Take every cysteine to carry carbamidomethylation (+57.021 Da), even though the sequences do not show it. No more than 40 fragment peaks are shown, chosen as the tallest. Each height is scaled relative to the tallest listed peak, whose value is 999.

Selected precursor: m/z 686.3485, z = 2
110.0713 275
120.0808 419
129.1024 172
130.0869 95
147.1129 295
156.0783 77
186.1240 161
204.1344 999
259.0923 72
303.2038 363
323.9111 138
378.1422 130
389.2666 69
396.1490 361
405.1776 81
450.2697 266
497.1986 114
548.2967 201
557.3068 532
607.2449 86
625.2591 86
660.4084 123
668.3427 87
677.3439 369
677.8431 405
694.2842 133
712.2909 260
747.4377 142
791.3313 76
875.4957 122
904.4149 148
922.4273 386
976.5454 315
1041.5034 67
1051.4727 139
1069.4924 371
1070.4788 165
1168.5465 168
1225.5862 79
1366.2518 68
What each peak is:
| m/z | ion |
|---|---|
| 147.1129 | y(1) |
| 204.1344 | y(2) |
| 303.2038 | y(3) |
| 450.2697 | y(4) |
| 660.4084 | y(6) |
| 747.4377 | y(7) |
| 875.4957 | y(8) |
| 976.5454 | y(9) |
| 557.3068 | y(10)(2+) |
| 259.0923 | b(2) |
| 396.1490 | b(3) |
| 497.1986 | b(4) |
| 625.2591 | b(5) |
| 712.2909 | b(6) |
| 405.1776 | b(7)(2+) |
| 922.4273 | b(8) |
| 1069.4924 | b(9) |
| 1225.5862 | b(11) |
| 129.1024 | y(1)-H2O |
| 130.0869 | y(1)-NH3 |
| 186.1240 | y(2)-H2O |
| 548.2967 | y(10)-H2O(2+) |
| 378.1422 | b(3)-H2O |
| 607.2449 | b(5)-H2O |
| 694.2842 | b(6)-H2O |
| 791.3313 | b(7)-H2O |
| 904.4149 | b(8)-H2O |
| 1041.5034 | a(9) |
| 677.3439 | p-H2O(2+) |
| 110.0713 | H immonium |
| 120.0808 | F immonium |
| 677.8431 | p-H2O(2+) iso1 |
ID: EEHTQSPIFVGK (50%) or EEHTQSPLFVGK (50%)
I/L variants: identical fragment masses.
Measured neutral mass: 1370.682 Da

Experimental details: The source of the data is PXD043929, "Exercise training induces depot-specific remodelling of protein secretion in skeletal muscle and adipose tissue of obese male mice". The material is from Mus musculus. Experimental condition: material: visceral (epididymal) adipose tissue explant secretome; treatment: exercise training; health: obese; medium: EX-CELL 325 PF CHO serum-free medium. The peptides result from digestion with trypsin.